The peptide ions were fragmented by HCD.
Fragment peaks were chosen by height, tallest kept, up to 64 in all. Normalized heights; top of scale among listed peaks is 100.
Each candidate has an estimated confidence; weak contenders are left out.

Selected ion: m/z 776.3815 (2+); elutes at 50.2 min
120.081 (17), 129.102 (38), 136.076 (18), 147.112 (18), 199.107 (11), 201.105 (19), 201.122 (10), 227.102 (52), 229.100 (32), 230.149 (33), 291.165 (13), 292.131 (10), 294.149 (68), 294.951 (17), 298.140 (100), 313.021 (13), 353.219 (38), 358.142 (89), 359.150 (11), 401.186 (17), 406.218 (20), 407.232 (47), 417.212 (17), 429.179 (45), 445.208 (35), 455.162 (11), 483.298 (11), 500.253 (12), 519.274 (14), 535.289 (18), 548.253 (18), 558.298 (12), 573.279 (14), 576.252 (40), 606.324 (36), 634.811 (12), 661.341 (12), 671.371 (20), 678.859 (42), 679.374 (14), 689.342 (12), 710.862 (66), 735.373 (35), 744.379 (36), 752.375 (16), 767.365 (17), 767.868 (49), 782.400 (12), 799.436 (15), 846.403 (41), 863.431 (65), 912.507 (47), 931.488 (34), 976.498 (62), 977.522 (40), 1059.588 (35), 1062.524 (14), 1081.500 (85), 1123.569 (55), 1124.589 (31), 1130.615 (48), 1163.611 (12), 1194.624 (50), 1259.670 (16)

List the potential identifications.
MPEAFLQEAQIM[+15.9949]K
Probability correct: 99%

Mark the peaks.
int(PEA) 298.140, b3+ 358.142, y2+ 294.149, y12++ 710.862, y7+ 863.431, y8+ 976.498, y9+ 1123.569, int(PE) 227.102, y10+ 1194.624, precursor-NH3++ 767.868, y10-CH4SO+ 1130.615, y3+ 407.232, y8-CH4SO+ 912.507, b4+ 429.179, y12-CH4SO++ 678.859, y7-NH3+ 846.403, b5+ 576.252, y1-H2O+ 129.102, y5+ 606.324, precursor-CH4SO++ 744.379, y9-CH4SO+ 1059.588, int(PEAF) 445.208, y6+ 735.373, y2-CH4SO+ 230.149, b2+ 229.100, y6-CH4SO+ 671.371, a2+ 201.105, y4+ 535.289, a5+ 548.253, y1+ 147.112, precursor-H2O++ 767.365, Imm-F 120.081, a4+ 401.186, b6+ 689.342, a6+ 661.341, int(PE-CO) 199.107